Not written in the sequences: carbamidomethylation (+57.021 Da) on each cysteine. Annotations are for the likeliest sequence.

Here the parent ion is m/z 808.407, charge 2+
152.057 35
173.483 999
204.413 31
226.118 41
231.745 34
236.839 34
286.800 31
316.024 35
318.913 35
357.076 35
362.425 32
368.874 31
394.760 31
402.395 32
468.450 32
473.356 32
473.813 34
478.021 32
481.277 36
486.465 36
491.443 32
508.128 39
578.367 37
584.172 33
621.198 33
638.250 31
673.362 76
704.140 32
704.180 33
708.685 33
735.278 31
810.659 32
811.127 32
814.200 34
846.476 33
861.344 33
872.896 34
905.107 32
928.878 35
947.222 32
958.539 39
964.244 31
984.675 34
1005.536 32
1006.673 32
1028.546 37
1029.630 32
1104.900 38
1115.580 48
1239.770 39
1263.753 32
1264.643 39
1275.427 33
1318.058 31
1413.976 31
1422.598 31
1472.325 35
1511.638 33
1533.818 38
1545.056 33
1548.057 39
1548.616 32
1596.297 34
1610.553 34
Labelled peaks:
| m/z | ion |
|---|---|
| 673.362 | y(7) |
| 1028.546 | y(12) |
| 1115.580 | y(13) |
| 226.118 | b(3) |
Proposed sequence: PGASSTSGGGALPAASATR
Estimated confidence: 60%
Neutral mass: 1614.799 Da

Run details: The sample comes from Chlamydomonas reinhardtii. Sample conditions: material: soluble secretome of mating gametes; extract: SDS-PAGE gel slice, tryptic digest. Peptides were produced with trypsin as the protease. MS2 spectra: HCD, acquired on Orbitrap Fusion.